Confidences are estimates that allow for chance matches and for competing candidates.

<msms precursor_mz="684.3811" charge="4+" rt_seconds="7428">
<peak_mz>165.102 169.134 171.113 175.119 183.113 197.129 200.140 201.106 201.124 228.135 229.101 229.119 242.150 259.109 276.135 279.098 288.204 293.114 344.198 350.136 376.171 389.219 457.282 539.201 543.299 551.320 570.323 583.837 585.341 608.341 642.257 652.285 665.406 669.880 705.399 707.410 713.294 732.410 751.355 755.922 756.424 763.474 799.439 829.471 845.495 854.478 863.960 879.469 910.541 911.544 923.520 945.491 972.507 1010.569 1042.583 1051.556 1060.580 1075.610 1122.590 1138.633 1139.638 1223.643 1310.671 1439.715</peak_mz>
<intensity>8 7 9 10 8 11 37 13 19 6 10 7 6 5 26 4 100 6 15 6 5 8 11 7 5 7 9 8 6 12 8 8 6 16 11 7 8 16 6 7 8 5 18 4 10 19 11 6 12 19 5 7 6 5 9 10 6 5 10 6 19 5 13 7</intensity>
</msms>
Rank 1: FKLPVFLYESTATAPNRVSLPDIR
Conf.: strong, 90%
Molecular formula: C127H200N32O35
Share of listed intensity explained: 32%
Cleavages seen: 9 of 23
Species: Fusobacterium nucleatum
Assignments: 288.20 = y2, 799.44 = y15 2+, 669.88 = y12 2+, 344.20 = internal PVF, 863.96 = y16 2+, 705.40 = y13 2+, 457.28 = internal LPVF, 175.12 = y1, 583.84 = y10 2+, 756.42 = y14 2+ isotope, 755.92 = y14 2+, 945.49 = y17 2+

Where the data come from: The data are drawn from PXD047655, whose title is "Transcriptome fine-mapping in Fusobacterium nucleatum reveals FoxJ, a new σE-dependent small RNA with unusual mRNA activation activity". Sample species: Fusobacterium nucleatum subsp. nucleatum ATCC 23726. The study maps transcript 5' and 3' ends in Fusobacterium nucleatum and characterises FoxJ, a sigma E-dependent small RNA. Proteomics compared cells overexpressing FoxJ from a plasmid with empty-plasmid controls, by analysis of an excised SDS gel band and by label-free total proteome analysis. The sample: strain: ATCC 23726; material: cells; genome: NZ_CP028109.1. Digest: trypsin. The measurements used Orbitrap Fusion as the mass spectrometer and HCD for fragmentation.